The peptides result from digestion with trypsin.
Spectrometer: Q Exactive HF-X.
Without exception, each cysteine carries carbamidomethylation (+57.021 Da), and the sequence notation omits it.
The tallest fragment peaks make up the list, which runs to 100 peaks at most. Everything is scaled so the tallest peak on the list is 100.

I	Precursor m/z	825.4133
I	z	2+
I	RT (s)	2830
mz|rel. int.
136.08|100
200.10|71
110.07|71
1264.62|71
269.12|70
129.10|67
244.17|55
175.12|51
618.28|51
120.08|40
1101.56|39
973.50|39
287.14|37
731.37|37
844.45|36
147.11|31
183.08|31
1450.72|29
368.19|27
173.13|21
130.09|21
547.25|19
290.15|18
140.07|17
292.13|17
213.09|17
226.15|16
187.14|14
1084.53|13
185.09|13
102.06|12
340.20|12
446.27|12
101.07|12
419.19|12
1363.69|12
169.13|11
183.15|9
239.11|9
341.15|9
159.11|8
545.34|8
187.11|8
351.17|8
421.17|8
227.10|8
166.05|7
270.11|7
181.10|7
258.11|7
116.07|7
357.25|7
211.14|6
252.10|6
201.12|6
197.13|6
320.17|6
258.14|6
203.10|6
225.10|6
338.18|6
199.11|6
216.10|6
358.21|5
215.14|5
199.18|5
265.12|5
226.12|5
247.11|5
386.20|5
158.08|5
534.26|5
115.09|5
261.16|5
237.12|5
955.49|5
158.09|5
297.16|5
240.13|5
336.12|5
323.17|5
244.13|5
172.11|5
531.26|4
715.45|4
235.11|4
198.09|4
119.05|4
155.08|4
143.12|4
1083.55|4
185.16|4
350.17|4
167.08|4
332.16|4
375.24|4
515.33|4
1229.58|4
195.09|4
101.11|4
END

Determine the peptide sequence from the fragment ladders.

Neutral precursor mass: 1648.812 Da, from m/z 825.4133 at charge 2+.

y ions read from the C-terminal end; the starting point is water plus a proton (19.018):
y1 175.12: +156.10 = R
y2 290.15: +115.03 = D
y3 419.19: +129.04 = E
y4 547.25: +128.06 = Q
y5 618.28: +71.03 = A
y6 731.37: +113.09 = L/I
y7 844.45: +113.08 = L/I
y8 973.50: +129.05 = E
y9 1101.56: +128.06 = Q
y10 1264.62: +163.06 = Y
y11 1363.69: +99.07 = V
y12 1450.72: +87.03 = S
Remainder from the last y ion to MH+: 199.10 = possibly A + Q

b series read N-terminus first; origin at a proton (1.007):
b2 200.10: +199.09 = possibly A + Q
b3 287.14: +87.04 = S
b4 386.20: +99.06 = V

These singly charged ions give only part of the sequence: [199.09 Da]SVYQELLAQEDR. L = Leu or Ile.

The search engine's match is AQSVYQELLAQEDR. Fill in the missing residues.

Gap 199.09 -> AQ (199.096)
Calculated mass 1648.806 Da; observed 1648.812 Da.

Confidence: confident
Fragment matches:
- y1+, 175.12
- y2+, 290.15
- y3+, 419.19
- y4+, 547.25
- y5+, 618.28
- y6+, 731.37
- y7+, 844.45
- y8+, 973.50
- y9+, 1101.56
- y10+, 1264.62
- y11+, 1363.69
- y12+, 1450.72
- b2+, 200.10
- b3+, 287.14
- b4+, 386.20
- y1-NH3+, 158.09
- y8-H2O+, 955.49
- y9-H2O+, 1083.55
- y9-NH3+, 1084.53
- b2-NH3+, 183.08
- b3-H2O+, 269.12
- b3-NH3+, 270.11
- b4-H2O+, 368.19
- b5-H2O+, 531.26
- a2+, 172.11
- a4+, 358.21
- internal SV-CO, 159.11
- internal SV, 187.11
- internal QS-H2O, 198.09
- internal QS, 216.10
- internal QE, 258.11
- internal YQ, 292.13
- internal SVY-H2O, 332.16
- internal SVY, 350.17
- internal YQE, 421.17
- internal YQEL, 534.26
- imm. Q, 101.07
- imm. E, 102.06
- imm. Y, 136.08